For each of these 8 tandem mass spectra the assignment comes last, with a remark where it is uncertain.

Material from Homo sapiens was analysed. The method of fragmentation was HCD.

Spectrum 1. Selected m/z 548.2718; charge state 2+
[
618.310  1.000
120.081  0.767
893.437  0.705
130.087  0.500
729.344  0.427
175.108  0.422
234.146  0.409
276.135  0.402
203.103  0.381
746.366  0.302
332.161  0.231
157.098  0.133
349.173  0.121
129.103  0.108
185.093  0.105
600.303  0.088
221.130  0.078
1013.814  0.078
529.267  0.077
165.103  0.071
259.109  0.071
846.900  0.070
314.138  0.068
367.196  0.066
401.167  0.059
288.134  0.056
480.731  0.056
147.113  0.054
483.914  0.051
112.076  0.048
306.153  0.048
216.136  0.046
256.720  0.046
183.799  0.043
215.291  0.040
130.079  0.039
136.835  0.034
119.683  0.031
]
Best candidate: TTFQAPTDSK 99%
Error: +4.2 ppm; Matched intensity: 80%
Fragment annotation:
[
618.310  1.000 "y6"
120.081  0.767 "immonium F"
893.437  0.705 "y8"
130.087  0.500 "y1-NH3"
729.344  0.427 "none"
175.108  0.422 "a2"
234.146  0.409 "y2"
276.135  0.402 "internal-FQ"
203.103  0.381 "b2"
746.366  0.302 "y7"
332.161  0.231 "b3-H2O"
157.098  0.133 "none"
349.173  0.121 "y3"
129.103  0.108 "y1-H2O"
185.093  0.105 "b2-H2O"
600.303  0.088 "y6-H2O"
221.130  0.078 "none"
1013.814  0.078 "none"
529.267  0.077 "y5-H2O"
165.103  0.071 "none"
259.109  0.071 "none"
846.900  0.070 "none"
314.138  0.068 "internal-PTD"
367.196  0.066 "none"
401.167  0.059 "internal-PTDS"
288.134  0.056 "none"
480.731  0.056 "none"
147.113  0.054 "y1"
483.914  0.051 "none"
112.076  0.048 "none"
306.153  0.048 "none"
216.136  0.046 "y2-H2O"
256.720  0.046 "none"
183.799  0.043 "none"
215.291  0.040 "none"
130.079  0.039 "none"
136.835  0.034 "none"
119.683  0.031 "none"
]

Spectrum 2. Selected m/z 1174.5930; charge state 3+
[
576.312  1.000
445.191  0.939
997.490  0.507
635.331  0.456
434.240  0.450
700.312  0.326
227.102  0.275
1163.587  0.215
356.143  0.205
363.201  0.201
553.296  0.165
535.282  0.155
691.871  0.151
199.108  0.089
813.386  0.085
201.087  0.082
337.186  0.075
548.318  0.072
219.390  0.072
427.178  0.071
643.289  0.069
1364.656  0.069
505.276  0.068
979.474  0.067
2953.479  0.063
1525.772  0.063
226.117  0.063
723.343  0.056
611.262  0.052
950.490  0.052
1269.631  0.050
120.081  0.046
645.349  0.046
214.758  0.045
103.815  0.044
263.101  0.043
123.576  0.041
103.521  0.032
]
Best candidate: AAPPPAAPPASAGAGNLLVDVFDGPAAQPSLGPTPEEA as its M+1 isotope 60%; else AAPPPAAPPASAGAGN[+0.9840]LLVDVFDGPAAQPSLGPTPEEA 25%
The 1 Da shift has two readings: isotope or deamidation.
Fragment annotation under the best match:
[
576.312  1.000 "b7"
445.191  0.939 "y4"
997.490  0.507 "y10"
635.331  0.456 "none"
434.240  0.450 "b5"
700.312  0.326 "y7"
227.102  0.275 "internal-PE"
1163.587  0.215 "none"
356.143  0.205 "internal-PEE"
363.201  0.201 "internal-APPP"
553.296  0.165 "internal-PSLGPT"
535.282  0.155 "none"
691.871  0.151 "none"
199.108  0.089 "internal-PT"
813.386  0.085 "y8"
201.087  0.082 "y2-H2O"
337.186  0.075 "b4"
548.318  0.072 "a7"
219.390  0.072 "none"
427.178  0.071 "y4-H2O"
643.289  0.069 "y6"
1364.656  0.069 "y14"
505.276  0.068 "b6"
979.474  0.067 "y10-H2O"
2953.479  0.063 "none"
1525.772  0.063 "none"
226.117  0.063 "internal-QP"
723.343  0.056 "none"
611.262  0.052 "none"
950.490  0.052 "none"
1269.631  0.050 "none"
120.081  0.046 "immonium F"
645.349  0.046 "none"
214.758  0.045 "none"
103.815  0.044 "none"
263.101  0.043 "internal-FD"
123.576  0.041 "none"
103.521  0.032 "none"
]

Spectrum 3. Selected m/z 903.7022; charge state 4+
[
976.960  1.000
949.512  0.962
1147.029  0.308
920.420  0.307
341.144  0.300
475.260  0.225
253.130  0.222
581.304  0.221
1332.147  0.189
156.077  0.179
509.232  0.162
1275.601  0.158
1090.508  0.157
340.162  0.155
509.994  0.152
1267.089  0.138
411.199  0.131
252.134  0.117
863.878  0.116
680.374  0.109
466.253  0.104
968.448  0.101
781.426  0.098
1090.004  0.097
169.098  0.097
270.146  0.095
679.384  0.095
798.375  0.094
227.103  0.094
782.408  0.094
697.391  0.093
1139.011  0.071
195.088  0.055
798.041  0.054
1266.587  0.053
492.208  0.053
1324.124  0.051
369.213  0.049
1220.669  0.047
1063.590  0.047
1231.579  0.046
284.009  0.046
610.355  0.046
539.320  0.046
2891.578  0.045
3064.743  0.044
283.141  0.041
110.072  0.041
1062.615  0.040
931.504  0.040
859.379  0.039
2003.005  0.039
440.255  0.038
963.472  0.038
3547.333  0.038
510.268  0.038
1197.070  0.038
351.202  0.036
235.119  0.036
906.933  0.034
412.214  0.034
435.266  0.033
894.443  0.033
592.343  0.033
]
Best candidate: GHSQSSQFSSDQEIAHLLPENVSALPATVAVASPH 99%
Error: +4.0 ppm; Matched intensity: 81%
Fragment annotation:
[
976.960  1.000 "b18 2+"
949.512  0.962 "y10"
1147.029  0.308 "b21 2+"
920.420  0.307 "b17 2+"
341.144  0.300 "internal-PEN"
475.260  0.225 "y10 2+"
253.130  0.222 "y2"
581.304  0.221 "y6"
1332.147  0.189 "b25 2+"
156.077  0.179 "y1"
509.232  0.162 "none"
1275.601  0.158 "b24 2+"
1090.508  0.157 "b20 2+ iso1"
340.162  0.155 "y3"
509.994  0.152 "none"
1267.089  0.138 "b24-NH3 2+"
411.199  0.131 "y4"
252.134  0.117 "internal-PAT-H2O"
863.878  0.116 "b16 2+"
680.374  0.109 "y7"
466.253  0.104 "y10-H2O 2+"
968.448  0.101 "b18-NH3 2+"
781.426  0.098 "y8"
1090.004  0.097 "b20 2+"
169.098  0.097 "internal-PA"
270.146  0.095 "internal-PAT"
679.384  0.095 "none"
798.375  0.094 "b22 3+ iso1"
227.103  0.094 "internal-PE"
782.408  0.094 "none"
697.391  0.093 "none"
1139.011  0.071 "none"
195.088  0.055 "b2"
798.041  0.054 "b22 3+"
1266.587  0.053 "b24-H2O 2+"
492.208  0.053 "none"
1324.124  0.051 "none"
369.213  0.049 "internal-SALP"
1220.669  0.047 "y13"
1063.590  0.047 "none"
1231.579  0.046 "b23-NH3 2+"
284.009  0.046 "none"
610.355  0.046 "none"
539.320  0.046 "internal-PATVAV"
2891.578  0.045 "none"
3064.743  0.044 "none"
283.141  0.041 "none"
110.072  0.041 "immonium H"
1062.615  0.040 "none"
931.504  0.040 "y10-H2O"
859.379  0.039 "b8"
2003.005  0.039 "none"
440.255  0.038 "none"
963.472  0.038 "none"
3547.333  0.038 "none"
510.268  0.038 "y5"
1197.070  0.038 "none"
351.202  0.036 "none"
235.119  0.036 "y2-H2O"
906.933  0.034 "none"
412.214  0.034 "none"
435.266  0.033 "none"
894.443  0.033 "none"
592.343  0.033 "none"
]

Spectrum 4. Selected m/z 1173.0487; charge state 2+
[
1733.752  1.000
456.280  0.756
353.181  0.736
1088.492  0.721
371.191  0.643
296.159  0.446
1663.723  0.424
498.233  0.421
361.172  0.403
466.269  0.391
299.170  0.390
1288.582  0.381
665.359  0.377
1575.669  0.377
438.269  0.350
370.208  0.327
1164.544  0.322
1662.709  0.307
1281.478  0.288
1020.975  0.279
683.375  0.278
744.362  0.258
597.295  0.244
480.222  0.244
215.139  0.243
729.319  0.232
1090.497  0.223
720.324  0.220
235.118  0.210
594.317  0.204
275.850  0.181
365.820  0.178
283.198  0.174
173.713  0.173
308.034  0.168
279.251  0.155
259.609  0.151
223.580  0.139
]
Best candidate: ELAGLQASGTEAETENFVHPTGS 90%
Error: +0.4 ppm; Matched intensity: 72%
Fragment annotation:
[
1733.752  1.000 "y17"
456.280  0.756 "none"
353.181  0.736 "b4-H2O"
1088.492  0.721 "y10"
371.191  0.643 "b4"
296.159  0.446 "b3-H2O"
1663.723  0.424 "y16 iso1"
498.233  0.421 "y5"
361.172  0.403 "y4"
466.269  0.391 "b5-H2O"
299.170  0.390 "internal-GLQ"
1288.582  0.381 "y12"
665.359  0.377 "b7-H2O"
1575.669  0.377 "y15"
438.269  0.350 "none"
370.208  0.327 "internal-AGLQ"
1164.544  0.322 "prec-NH3 2+"
1662.709  0.307 "y16"
1281.478  0.288 "none"
1020.975  0.279 "none"
683.375  0.278 "b7"
744.362  0.258 "y7"
597.295  0.244 "y6"
480.222  0.244 "y5-H2O"
215.139  0.243 "a2"
729.319  0.232 "none"
1090.497  0.223 "none"
720.324  0.220 "none"
235.118  0.210 "internal-HP"
594.317  0.204 "b6-H2O"
275.850  0.181 "none"
365.820  0.178 "none"
283.198  0.174 "none"
173.713  0.173 "none"
308.034  0.168 "none"
279.251  0.155 "none"
259.609  0.151 "none"
223.580  0.139 "none"
]

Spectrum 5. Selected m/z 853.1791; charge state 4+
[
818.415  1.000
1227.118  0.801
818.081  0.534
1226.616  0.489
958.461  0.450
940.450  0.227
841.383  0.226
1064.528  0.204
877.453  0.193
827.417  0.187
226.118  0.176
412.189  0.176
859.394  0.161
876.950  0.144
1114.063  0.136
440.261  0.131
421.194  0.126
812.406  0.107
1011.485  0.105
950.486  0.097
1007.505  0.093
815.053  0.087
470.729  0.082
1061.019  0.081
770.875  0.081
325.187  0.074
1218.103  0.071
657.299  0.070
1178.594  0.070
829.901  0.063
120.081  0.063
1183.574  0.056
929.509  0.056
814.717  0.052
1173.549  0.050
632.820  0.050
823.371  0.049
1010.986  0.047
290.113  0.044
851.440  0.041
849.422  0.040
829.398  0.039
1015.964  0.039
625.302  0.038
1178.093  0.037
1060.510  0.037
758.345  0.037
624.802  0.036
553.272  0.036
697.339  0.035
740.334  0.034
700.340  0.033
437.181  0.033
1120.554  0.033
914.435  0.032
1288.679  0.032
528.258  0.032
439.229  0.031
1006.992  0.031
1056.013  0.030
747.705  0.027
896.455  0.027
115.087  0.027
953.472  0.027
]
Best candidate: HYNLETTVPQVNNFVIFEGFFAHQHRPPA 99%
Error: +2.4 ppm; Matched intensity: 83%
Fragment annotation:
[
818.415  1.000 "y14-H2O 2+"
1227.118  0.801 "y21 2+ iso1"
818.081  0.534 "y21 3+"
1226.616  0.489 "y21 2+"
958.461  0.450 "b8"
940.450  0.227 "b8-H2O"
841.383  0.226 "b7-H2O"
1064.528  0.204 "y18 2+"
877.453  0.193 "y15 2+ iso1"
827.417  0.187 "y14 2+"
226.118  0.176 "internal-PQ"
412.189  0.176 "none"
859.394  0.161 "b7"
876.950  0.144 "y15 2+"
1114.063  0.136 "y19 2+"
440.261  0.131 "y4"
421.194  0.126 "b7-H2O 2+"
812.406  0.107 "none"
1011.485  0.105 "none"
950.486  0.097 "y16 2+"
1007.505  0.093 "y17 2+"
815.053  0.087 "none"
470.729  0.082 "b8-H2O 2+"
1061.019  0.081 "none"
770.875  0.081 "y13 2+"
325.187  0.074 "internal-VPQ"
1218.103  0.071 "y21-NH3 2+"
657.299  0.070 "b5"
1178.594  0.070 "y20 2+ iso1"
829.901  0.063 "b14 2+ iso1"
120.081  0.063 "immonium F"
1183.574  0.056 "b10"
929.509  0.056 "none"
814.717  0.052 "none"
1173.549  0.050 "none"
632.820  0.050 "y11 2+"
823.371  0.049 "none"
1010.986  0.047 "none"
290.113  0.044 "none"
851.440  0.041 "none"
849.422  0.040 "none"
829.398  0.039 "b14 2+"
1015.964  0.039 "none"
625.302  0.038 "none"
1178.093  0.037 "y20 2+"
1060.510  0.037 "none"
758.345  0.037 "b6"
624.802  0.036 "none"
553.272  0.036 "internal-PQVNN"
697.339  0.035 "y12 2+"
740.334  0.034 "b6-H2O"
700.340  0.033 "internal-PQVNNF"
437.181  0.033 "none"
1120.554  0.033 "none"
914.435  0.032 "none"
1288.679  0.032 "none"
528.258  0.032 "b4"
439.229  0.031 "internal-PQVN"
1006.992  0.031 "none"
1056.013  0.030 "y18-NH3 2+"
747.705  0.027 "none"
896.455  0.027 "y8-NH3"
115.087  0.027 "none"
953.472  0.027 "none"
]

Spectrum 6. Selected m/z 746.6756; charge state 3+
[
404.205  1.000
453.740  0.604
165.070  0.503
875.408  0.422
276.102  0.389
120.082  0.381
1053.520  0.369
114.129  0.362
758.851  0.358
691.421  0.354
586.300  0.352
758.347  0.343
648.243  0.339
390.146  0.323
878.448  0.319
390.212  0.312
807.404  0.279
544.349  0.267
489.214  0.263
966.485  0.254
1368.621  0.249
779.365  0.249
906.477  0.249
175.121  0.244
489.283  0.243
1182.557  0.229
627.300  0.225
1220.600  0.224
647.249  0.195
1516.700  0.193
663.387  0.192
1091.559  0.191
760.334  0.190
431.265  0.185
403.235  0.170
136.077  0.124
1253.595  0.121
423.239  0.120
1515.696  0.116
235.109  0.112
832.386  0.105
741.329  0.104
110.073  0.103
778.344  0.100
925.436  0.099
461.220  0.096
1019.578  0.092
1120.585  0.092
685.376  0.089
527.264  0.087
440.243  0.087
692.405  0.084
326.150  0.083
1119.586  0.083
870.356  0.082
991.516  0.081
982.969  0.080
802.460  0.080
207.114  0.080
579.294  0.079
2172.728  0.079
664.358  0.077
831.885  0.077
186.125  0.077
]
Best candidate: M[+15.9949]QNVSFFDAESGSHVYTFR 99%
Error: +9.0 ppm; Matched intensity: 42%
Fragment annotation:
[
404.205  1.000 "none"
453.740  0.604 "none"
165.070  0.503 "none"
875.408  0.422 "y15 2+"
276.102  0.389 "b2"
120.082  0.381 "immonium F"
1053.520  0.369 "y9"
114.129  0.362 "none"
758.851  0.358 "y13 2+ iso1"
691.421  0.354 "none"
586.300  0.352 "y4"
758.347  0.343 "y13 2+"
648.243  0.339 "none"
390.146  0.323 "b3"
878.448  0.319 "none"
390.212  0.312 "none"
807.404  0.279 "none"
544.349  0.267 "none"
489.214  0.263 "b4"
966.485  0.254 "y8"
1368.621  0.249 "y12"
779.365  0.249 "none"
906.477  0.249 "none"
175.121  0.244 "y1"
489.283  0.243 "none"
1182.557  0.229 "y10"
627.300  0.225 "y11 2+"
1220.600  0.224 "none"
647.249  0.195 "none"
1516.700  0.193 "y13 iso1"
663.387  0.192 "none"
1091.559  0.191 "none"
760.334  0.190 "none"
431.265  0.185 "none"
403.235  0.170 "none"
136.077  0.124 "immonium Y"
1253.595  0.121 "y11"
423.239  0.120 "y3"
1515.696  0.116 "y13"
235.109  0.112 "none"
832.386  0.105 "y14 2+ iso1"
741.329  0.104 "none"
110.073  0.103 "immonium H"
778.344  0.100 "none"
925.436  0.099 "none"
461.220  0.096 "a4"
1019.578  0.092 "none"
1120.585  0.092 "none"
685.376  0.089 "y5"
527.264  0.087 "y9 2+"
440.243  0.087 "none"
692.405  0.084 "none"
326.150  0.083 "b3-CH4SO"
1119.586  0.083 "none"
870.356  0.082 "none"
991.516  0.081 "none"
982.969  0.080 "none"
802.460  0.080 "none"
207.114  0.080 "none"
579.294  0.079 "none"
2172.728  0.079 "none"
664.358  0.077 "none"
831.885  0.077 "y14 2+"
186.125  0.077 "none"
]

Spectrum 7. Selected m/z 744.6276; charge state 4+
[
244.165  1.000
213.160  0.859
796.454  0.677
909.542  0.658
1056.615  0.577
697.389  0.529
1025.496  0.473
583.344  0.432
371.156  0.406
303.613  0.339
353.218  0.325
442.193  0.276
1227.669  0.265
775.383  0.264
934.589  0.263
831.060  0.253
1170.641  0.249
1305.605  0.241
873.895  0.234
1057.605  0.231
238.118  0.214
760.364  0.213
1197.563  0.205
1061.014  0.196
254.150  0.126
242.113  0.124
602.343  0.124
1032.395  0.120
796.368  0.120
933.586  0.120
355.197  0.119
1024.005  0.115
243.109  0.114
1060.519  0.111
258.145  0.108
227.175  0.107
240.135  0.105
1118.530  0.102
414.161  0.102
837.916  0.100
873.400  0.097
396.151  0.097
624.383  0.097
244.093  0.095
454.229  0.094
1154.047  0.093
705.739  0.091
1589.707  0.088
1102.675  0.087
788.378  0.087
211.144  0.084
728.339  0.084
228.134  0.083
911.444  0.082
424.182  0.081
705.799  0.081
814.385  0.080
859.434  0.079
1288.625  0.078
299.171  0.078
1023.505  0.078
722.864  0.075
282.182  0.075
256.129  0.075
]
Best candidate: [+42.0106]-EQEHNGPLDNKGKSTAGNFLVNPLEPK 90%
Error: +1.0 ppm; Matched intensity: 38%
Fragment annotation:
[
244.165  1.000 "y2"
213.160  0.859 "none"
796.454  0.677 "y7"
909.542  0.658 "y8"
1056.615  0.577 "y9"
697.389  0.529 "y6"
1025.496  0.473 "none"
583.344  0.432 "y5"
371.156  0.406 "none"
303.613  0.339 "none"
353.218  0.325 "none"
442.193  0.276 "none"
1227.669  0.265 "y11"
775.383  0.264 "none"
934.589  0.263 "none"
831.060  0.253 "none"
1170.641  0.249 "y10"
1305.605  0.241 "none"
873.895  0.234 "none"
1057.605  0.231 "none"
238.118  0.214 "none"
760.364  0.213 "b21 3+"
1197.563  0.205 "none"
1061.014  0.196 "none"
254.150  0.126 "none"
242.113  0.124 "none"
602.343  0.124 "none"
1032.395  0.120 "none"
796.368  0.120 "none"
933.586  0.120 "none"
355.197  0.119 "y3-H2O"
1024.005  0.115 "none"
243.109  0.114 "internal-AGN"
1060.519  0.111 "none"
258.145  0.108 "none"
227.175  0.107 "none"
240.135  0.105 "none"
1118.530  0.102 "none"
414.161  0.102 "none"
837.916  0.100 "none"
873.400  0.097 "none"
396.151  0.097 "none"
624.383  0.097 "none"
244.093  0.095 "none"
454.229  0.094 "internal-NPLE"
1154.047  0.093 "none"
705.739  0.091 "none"
1589.707  0.088 "none"
1102.675  0.087 "none"
788.378  0.087 "none"
211.144  0.084 "none"
728.339  0.084 "none"
228.134  0.083 "none"
911.444  0.082 "b25 3+"
424.182  0.081 "none"
705.799  0.081 "none"
814.385  0.080 "none"
859.434  0.079 "none"
1288.625  0.078 "none"
299.171  0.078 "none"
1023.505  0.078 "none"
722.864  0.075 "none"
282.182  0.075 "none"
256.129  0.075 "none"
]

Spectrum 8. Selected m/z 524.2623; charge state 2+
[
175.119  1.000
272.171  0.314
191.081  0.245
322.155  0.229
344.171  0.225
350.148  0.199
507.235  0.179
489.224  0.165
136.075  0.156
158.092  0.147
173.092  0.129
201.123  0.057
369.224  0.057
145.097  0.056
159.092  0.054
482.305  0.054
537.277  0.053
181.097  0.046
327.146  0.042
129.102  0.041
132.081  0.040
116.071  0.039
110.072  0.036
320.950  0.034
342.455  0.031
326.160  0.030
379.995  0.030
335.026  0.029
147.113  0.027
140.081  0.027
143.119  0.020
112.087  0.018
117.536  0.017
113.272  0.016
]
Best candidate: [+43.0058]-MMIM[+15.9949]IPPR 40%; else [+43.0058]-M[+15.9949]MIMIPPR 25%; else [+43.0058]-MM[+15.9949]IMIPPR 25%
Too few site-determining ions to place the modification firmly.
Fragment annotation under the best match:
[
175.119  1.000 "y1"
272.171  0.314 "y2"
191.081  0.245 "none"
322.155  0.229 "none"
344.171  0.225 "none"
350.148  0.199 "none"
507.235  0.179 "none"
489.224  0.165 "none"
136.075  0.156 "none"
158.092  0.147 "y1-NH3"
173.092  0.129 "none"
201.123  0.057 "none"
369.224  0.057 "y3"
145.097  0.056 "none"
159.092  0.054 "none"
482.305  0.054 "y4"
537.277  0.053 "none"
181.097  0.046 "none"
327.146  0.042 "none"
129.102  0.041 "none"
132.081  0.040 "none"
116.071  0.039 "none"
110.072  0.036 "none"
320.950  0.034 "none"
342.455  0.031 "none"
326.160  0.030 "none"
379.995  0.030 "none"
335.026  0.029 "none"
147.113  0.027 "none"
140.081  0.027 "none"
143.119  0.020 "none"
112.087  0.018 "immonium R-NH3"
117.536  0.017 "none"
113.272  0.016 "none"
]